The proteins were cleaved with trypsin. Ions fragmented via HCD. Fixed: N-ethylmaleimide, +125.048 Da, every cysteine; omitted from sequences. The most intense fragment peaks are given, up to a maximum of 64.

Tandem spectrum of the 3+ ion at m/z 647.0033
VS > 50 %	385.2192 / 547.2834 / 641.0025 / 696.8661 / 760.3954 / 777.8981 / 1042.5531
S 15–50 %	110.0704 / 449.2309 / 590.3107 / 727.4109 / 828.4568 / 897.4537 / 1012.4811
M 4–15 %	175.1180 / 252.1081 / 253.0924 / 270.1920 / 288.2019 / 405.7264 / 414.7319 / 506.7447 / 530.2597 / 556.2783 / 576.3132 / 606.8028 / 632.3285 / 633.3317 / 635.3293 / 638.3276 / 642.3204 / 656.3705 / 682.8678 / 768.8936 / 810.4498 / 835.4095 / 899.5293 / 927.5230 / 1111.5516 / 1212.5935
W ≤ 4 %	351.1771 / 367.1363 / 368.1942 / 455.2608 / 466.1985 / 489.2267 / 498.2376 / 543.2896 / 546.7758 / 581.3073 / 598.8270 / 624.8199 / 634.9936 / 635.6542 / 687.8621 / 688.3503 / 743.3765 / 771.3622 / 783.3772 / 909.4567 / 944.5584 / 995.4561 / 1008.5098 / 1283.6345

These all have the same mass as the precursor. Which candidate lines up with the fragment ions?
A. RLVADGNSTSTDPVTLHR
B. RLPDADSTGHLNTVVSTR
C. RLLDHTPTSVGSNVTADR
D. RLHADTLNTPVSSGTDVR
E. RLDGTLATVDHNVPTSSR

It's E: RLDGTLATVDHNVPTSSR. Matches (b and y ions) = 3 for A, 3 for B, 3 for C, 5 for D and 26 for E.

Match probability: 99%
Explained peaks: imm. H = 110.0704 | y(1) = 175.1180 | int HN = 252.1081 | int DH = 253.0924 | b(2) = 270.1920 | int HNV = 351.1771 | int DHN = 367.1363 | b(3)-17 = 368.1942 | b(3) = 385.2192 | b(8)-18(2+) = 405.7264 | b(8)(2+) = 414.7319 | y(8)(2+) = 449.2309 | b(9)-18(2+) = 455.2608 | y(9)(2+) = 506.7447 | y(5)-17 = 530.2597 | b(5) = 543.2896 | y(5) = 547.2834 | y(10)(2+) = 556.2783 | b(11)-18(2+) = 581.3073 | b(11)(2+) = 590.3107 | y(11)(2+) = 606.8028 | b(12)-18(2+) = 638.3276 | precursor-18(3+) = 641.0025 | y(12)(2+) = 642.3204 | b(6) = 656.3705 | b(13)-18(2+) = 687.8621 | b(13)-17(2+) = 688.3503 | b(13)(2+) = 696.8661 | b(7) = 727.4109 | y(7) = 760.3954 | y(15)-18(2+) = 768.8936 | y(15)(2+) = 777.8981 | b(8)-18 = 810.4498 | b(8) = 828.4568 | y(16)(2+) = 835.4095 | y(8) = 897.4537 | a(9) = 899.5293 | b(9) = 927.5230 | y(9)-17 = 995.4561 | y(9) = 1012.4811 | b(10) = 1042.5531 | y(10) = 1111.5516 | y(11) = 1212.5935 | y(12) = 1283.6345